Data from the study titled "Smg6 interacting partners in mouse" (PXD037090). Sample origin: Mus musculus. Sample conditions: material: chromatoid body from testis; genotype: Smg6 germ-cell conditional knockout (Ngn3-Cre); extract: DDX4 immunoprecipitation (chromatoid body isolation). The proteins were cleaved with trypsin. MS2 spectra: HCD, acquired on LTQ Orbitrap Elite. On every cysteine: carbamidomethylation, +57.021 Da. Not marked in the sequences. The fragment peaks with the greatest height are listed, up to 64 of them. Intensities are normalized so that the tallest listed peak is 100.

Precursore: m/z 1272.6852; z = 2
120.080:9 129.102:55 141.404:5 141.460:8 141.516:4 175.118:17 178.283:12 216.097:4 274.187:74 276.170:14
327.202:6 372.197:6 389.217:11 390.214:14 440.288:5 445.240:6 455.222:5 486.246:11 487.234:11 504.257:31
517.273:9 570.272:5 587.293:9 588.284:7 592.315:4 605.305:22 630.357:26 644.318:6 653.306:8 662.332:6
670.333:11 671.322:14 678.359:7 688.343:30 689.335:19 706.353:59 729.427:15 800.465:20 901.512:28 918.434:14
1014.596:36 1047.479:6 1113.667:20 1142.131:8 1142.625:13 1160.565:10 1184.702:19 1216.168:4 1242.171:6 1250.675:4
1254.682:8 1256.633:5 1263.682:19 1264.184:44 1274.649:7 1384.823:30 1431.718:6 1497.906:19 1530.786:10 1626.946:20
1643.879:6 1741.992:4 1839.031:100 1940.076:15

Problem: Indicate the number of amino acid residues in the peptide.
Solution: 24 residues long.

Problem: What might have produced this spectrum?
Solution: GGFKNTTPDELLSAVLTAVLQDVR (confidence 0.99)

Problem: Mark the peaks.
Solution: immonium F (120.080); y1 (175.118); NT internal (216.097); y2 (274.187); FK internal (276.170); y3 (389.217); b4 (390.214); KNTT internal (445.240); b5-H2O (486.246); b5-NH3 (487.234); b5 (504.257); y4 (517.273); b6-H2O (587.293); b6-NH3 (588.284); b6 (605.305); y5 (630.357); a7 (678.359); b7-H2O (688.343); b7 (706.353); y6 (729.427); y7 (800.465); y8 (901.512); b9 (918.434); y9 (1014.596); b10 (1047.479); y10 (1113.667); y21²⁺ (1142.131); y21²⁺ M+1 (1142.625); b11 (1160.565); y11 (1184.702); precursor-H2O²⁺ (1263.682); precursor-NH3²⁺ (1264.184); y13 (1384.823); b14 (1431.718); y14 (1497.906); b15 (1530.786); y15 (1626.946); b16 (1643.879); y17 (1839.031); y18 (1940.076)